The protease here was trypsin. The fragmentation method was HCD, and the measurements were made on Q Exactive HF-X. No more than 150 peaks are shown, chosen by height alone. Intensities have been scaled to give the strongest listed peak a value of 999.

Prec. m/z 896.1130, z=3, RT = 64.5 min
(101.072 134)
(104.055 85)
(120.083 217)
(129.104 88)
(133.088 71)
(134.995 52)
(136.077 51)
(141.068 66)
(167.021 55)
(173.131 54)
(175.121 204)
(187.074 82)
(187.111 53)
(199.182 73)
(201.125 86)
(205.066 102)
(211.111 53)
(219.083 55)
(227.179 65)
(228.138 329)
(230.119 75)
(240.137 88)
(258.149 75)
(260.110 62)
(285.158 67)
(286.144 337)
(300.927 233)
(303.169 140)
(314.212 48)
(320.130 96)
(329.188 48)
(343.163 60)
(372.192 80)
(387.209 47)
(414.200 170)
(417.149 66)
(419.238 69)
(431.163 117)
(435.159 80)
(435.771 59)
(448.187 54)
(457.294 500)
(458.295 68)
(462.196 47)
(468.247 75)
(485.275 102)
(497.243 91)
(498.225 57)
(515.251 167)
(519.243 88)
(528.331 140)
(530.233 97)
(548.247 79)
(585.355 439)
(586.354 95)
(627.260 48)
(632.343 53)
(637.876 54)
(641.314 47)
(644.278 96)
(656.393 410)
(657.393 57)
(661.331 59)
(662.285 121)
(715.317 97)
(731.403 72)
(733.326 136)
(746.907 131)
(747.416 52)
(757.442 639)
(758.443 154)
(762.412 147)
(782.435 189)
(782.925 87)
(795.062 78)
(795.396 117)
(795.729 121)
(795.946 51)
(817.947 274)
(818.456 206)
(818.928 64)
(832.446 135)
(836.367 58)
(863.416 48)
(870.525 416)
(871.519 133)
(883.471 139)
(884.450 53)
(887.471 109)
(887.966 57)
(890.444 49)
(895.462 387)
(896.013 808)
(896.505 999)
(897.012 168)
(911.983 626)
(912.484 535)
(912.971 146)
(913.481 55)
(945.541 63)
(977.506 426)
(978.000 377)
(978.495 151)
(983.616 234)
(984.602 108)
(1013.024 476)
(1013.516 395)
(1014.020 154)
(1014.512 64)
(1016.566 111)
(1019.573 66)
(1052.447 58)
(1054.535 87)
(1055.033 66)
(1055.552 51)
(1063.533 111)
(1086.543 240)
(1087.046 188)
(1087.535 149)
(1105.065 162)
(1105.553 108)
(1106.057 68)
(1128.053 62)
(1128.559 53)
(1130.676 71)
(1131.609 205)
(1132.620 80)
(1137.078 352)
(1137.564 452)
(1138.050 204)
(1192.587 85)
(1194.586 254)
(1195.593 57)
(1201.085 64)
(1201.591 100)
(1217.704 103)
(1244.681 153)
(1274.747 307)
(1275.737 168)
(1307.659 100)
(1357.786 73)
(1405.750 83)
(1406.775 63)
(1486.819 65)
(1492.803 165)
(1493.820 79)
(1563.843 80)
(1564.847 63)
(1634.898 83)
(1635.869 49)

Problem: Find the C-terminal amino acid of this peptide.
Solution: Arginine, written R.

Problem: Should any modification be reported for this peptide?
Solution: Reportable modification: yes; oxidation on M6.

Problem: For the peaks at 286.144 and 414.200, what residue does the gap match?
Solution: Peak-to-peak difference 128.056; matches glutamine (Q), residue mass 128.059.

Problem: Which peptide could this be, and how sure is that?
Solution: ADVQTM[+15.9949]AMGMAASMGSFLLTAGAPGKR
Probability: 99%

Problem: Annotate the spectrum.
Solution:
Q immonium: 101.072
M immonium: 104.055
F immonium: 120.083
y1: 175.121
b2: 187.074
int LL-CO: 199.182
int M[+15.9949]A: 219.083
int LL: 227.179
int VQ: 228.138
a3: 258.149
int AMG: 260.110
b3: 286.144
int TM[+15.9949]A: 320.130
int VQT: 329.188
int DVQ: 343.163
b4: 414.200
y9^2: 435.771
y4: 457.294
y4+i: 458.295
b5-H2O: 497.243
b5-NH3: 498.225
b5: 515.251
y5: 528.331
y6: 585.355
y6+i: 586.354
y13^2: 637.876
b6-H2O: 644.278
y7: 656.393
y7+i: 657.393
b6: 662.285
b7-H2O: 715.317
b7: 733.326
y15^2: 746.907
y8: 757.442
y8+i: 758.443
y16^2: 782.435
y17^2: 817.947
y17^2+i: 818.456
y9: 870.525
y18^2: 883.471
p-NH3^3: 890.444
y19^2: 911.983
y19^2+i: 912.484
y20^2: 977.506
y20^2+i: 978.000
y20^2+2i: 978.495
y10: 983.616
y21^2: 1013.024
b10: 1052.447
y22-CH4SO^2: 1054.535
y22-CH4SO^2+i: 1055.033
y22^2: 1086.543
y22^2+i: 1087.046
y23-CH4SO^2: 1105.065
y23-H2O^2: 1128.053
y23-H2O^2+i: 1128.559
y11: 1130.676
y23^2: 1137.078
y24-NH3^2: 1192.587
y24^2: 1201.085
y24^2+i: 1201.591
y12: 1217.704
y13: 1274.747
y14: 1405.750
y15: 1492.803
y16: 1563.843
y16+i: 1564.847
y17: 1634.898

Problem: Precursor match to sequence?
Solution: The calculated m/z comes out at 896.0988, for an error of +15.8 ppm.

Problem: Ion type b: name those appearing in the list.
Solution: b2, b3, b4, b5, b6, b7 and b10.

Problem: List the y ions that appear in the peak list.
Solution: y1, y4, y5, y6, y7, y8, y9, y10, y11, y12, y13, y14, y15, y16, y17, y18, y19, y20, y21, y22, y23 and y24.